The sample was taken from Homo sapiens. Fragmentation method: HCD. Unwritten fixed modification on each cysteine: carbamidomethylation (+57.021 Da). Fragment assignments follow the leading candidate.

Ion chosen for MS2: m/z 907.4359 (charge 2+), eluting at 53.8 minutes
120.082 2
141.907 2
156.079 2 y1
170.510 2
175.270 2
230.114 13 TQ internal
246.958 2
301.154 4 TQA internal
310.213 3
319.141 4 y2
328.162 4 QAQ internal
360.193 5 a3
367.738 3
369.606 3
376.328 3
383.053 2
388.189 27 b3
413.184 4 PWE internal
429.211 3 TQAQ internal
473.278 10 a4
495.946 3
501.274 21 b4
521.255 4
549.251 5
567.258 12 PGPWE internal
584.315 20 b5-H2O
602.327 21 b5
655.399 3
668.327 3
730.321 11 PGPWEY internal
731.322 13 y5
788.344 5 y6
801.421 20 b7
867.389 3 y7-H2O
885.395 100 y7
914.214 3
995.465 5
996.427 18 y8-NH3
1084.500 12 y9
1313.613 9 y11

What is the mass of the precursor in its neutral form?
First m/z − 1.00728, then × 2: 1812.857 Da.

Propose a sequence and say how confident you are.
1) [-17.0265]-QYLLTQAQPGPWEYH: 0.99

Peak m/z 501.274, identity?
m/z 501.274 = b4; the first 4 residues (QYLL), charge 1+.

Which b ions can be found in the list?
b3, b4, b5 and b7.

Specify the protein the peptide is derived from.
GTPase Era, mitochondrial (ERAL1, O75616), residues 321 to 335.

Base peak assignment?
It is y7 at m/z 885.395: the last 7 residues (PGPWEYH), charge 1+.